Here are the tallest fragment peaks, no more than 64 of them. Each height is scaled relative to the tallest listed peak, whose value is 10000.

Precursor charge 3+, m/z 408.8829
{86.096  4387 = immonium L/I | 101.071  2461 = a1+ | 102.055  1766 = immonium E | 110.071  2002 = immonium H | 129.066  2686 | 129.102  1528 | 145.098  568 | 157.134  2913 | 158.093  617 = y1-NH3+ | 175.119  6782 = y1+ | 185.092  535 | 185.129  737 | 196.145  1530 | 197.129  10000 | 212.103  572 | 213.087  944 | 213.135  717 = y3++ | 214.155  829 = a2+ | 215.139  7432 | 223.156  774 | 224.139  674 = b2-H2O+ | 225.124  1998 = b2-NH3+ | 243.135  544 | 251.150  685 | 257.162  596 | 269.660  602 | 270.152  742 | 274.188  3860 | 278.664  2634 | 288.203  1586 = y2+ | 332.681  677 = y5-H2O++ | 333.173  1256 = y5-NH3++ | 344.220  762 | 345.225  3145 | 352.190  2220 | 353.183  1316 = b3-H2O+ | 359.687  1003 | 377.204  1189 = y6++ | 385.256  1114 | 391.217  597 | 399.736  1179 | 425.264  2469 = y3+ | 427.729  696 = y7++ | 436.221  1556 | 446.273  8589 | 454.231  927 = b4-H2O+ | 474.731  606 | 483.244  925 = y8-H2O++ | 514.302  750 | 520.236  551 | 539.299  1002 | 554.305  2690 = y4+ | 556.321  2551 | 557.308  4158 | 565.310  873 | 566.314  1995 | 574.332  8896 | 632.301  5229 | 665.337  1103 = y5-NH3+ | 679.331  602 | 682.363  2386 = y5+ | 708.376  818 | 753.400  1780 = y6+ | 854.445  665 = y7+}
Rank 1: QIETAQEHIR
Certainty: confident
Modifications: none
Chemical formula: C51H85N17O18
Monoisotopic mass: 1223.6258 Da
Mass error: +0.8 ppm
Matched intensity: 32%
Protein match: Activating signal cointegrator 1 complex subunit 3 family 1 ASCC3L1, putative (TGME49_223390, S8G5E6)
Taxon: Toxoplasma gondii
Observed mass: 1223.627 Da

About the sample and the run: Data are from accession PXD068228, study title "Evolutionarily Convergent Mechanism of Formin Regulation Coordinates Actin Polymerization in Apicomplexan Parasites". Sample organism: Toxoplasma gondii ME49. Sample details: strain: ME49; extract: in-gel tryptic digest. enzyme=trypsin. The instrument in this experiment was Orbitrap Eclipse.